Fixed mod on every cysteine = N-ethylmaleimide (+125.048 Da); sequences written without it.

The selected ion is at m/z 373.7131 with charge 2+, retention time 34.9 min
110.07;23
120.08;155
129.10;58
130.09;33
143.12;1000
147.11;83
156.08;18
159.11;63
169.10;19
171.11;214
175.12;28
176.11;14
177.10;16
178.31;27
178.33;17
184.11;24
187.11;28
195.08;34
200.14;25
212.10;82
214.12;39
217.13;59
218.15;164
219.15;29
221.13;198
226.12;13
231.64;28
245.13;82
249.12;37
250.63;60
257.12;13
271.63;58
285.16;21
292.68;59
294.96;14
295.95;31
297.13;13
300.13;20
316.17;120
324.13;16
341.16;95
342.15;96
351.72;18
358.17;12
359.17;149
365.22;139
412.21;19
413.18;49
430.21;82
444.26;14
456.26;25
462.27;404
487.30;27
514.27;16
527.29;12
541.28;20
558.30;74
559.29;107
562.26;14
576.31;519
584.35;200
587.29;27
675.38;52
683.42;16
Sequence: AVNPFAK
P(correct): 0.99
Chemical formula: C35H55N9O9
Precursor mass error: -0.8 ppm
Share of listed intensity explained: 70%
Measured neutral mass: 745.412 Da
Peak annotations: 143.12 (a2) | 576.31 (y5) | 462.27 (y4) | 171.11 (b2) | 218.15 (y2) | 120.08 (imm(F)) | 359.17 (int. NPF) | 365.22 (y3) | 316.17 (int. PFA) | 559.29 (y5-NH3) | 147.11 (y1) | 245.13 (int. PF) | 212.10 (int. NP) | 430.21 (int. NPFA) | 217.13 (int. PF-CO) | 129.10 (y1-H2O) | 675.38 (y6) | 214.12 (int. VN) | 130.09 (y1-NH3) | 231.64 (y4^2) | 200.14 (y2-H2O) | 184.11 (int. NP-CO) | 285.16 (b3) | 444.26 (y4-H2O)

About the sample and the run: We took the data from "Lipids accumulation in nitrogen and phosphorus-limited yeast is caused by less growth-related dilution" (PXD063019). Species listed for the study: Yarrowia lipolytica and Rhodotorula toruloides. Sample details: strain: IFO0880; material: cells; method: label-free data-dependent acquisition, Orbitrap Fusion Lumos. The proteins underwent trypsin digestion. Which fragmentation method? HCD.